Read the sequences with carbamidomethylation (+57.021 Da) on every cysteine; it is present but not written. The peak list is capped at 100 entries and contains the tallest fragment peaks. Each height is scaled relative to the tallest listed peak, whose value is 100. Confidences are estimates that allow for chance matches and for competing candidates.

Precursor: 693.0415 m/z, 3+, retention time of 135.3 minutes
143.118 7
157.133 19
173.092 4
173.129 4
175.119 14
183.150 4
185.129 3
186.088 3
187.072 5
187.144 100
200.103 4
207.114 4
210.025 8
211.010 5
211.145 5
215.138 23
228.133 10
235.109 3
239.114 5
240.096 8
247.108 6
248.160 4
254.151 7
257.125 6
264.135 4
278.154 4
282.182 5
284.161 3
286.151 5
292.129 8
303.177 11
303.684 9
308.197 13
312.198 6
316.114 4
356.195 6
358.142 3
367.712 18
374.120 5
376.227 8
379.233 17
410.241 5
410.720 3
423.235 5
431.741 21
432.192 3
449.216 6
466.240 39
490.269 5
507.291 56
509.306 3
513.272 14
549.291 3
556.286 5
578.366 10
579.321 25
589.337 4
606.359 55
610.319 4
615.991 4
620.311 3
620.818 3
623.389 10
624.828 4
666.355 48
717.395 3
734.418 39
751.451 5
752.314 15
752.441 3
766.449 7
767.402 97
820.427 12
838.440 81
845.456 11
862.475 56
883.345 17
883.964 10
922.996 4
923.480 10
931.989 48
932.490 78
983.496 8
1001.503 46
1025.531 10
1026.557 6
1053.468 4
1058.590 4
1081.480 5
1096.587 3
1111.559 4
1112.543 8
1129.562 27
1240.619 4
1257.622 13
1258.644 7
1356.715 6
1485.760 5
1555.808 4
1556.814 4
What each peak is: y1 +R 175.12, y2 +Q 303.18, y3 +Y 466.24, y4 +L 579.32, y5 +S 666.36, y6 +T 767.40, y7 +A 838.44, y8 +Y 1001.50, y9 +Q 1129.56, y10 +Q 1257.62, y16^2 931.99, b2 +TI 215.14, y2-NH3 286.15, y3-NH3 449.22, y7-H2O 820.43, y7-H2O^2 410.72, y8-H2O 983.50, y9-H2O 1111.56, y9-NH3 1112.54, y10-H2O^2 620.31, y16-NH3^2 923.48, b10-H2O 1058.59, a2 187.14, int LA-CO 157.13, int AT 173.09, int IP-CO 183.15, int LA 185.13, int AQ 200.10, int YA-CO 207.11, int IP 211.15, int QV 228.13, int YA 235.11, int QQ 257.13, int QY-CO 264.14, int PLA 282.18, int QY 292.13, int IPP 308.20, int QVQ 356.20, int PPLA 379.23, int PLAQ 410.24, int PPLAQ 507.29, int PLAQV 509.31, int PPLAQV 606.36, y10-H2O^2 isotope 620.82, y16^2 isotope 932.49
Top candidate: TIPPLAQVQQYATSLYQR
Reliability: 99%
Next best: none in contention
Modified residues: none | Elemental formula: C94H149N25O28 | Calculated monoisotopic mass: 2076.1004 Da | Error: +1.1 ppm | Explained intensity: 68% | Backbone bonds with an ion: 11 of 17 | Residues the ladder does not order: T1-I2, P3-V8

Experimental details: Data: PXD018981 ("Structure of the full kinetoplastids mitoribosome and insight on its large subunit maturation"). Species in the dataset: Leishmania tarentolae and Trypanosoma cruzi cruzi. Digest: trypsin. Recorded on Q Exactive.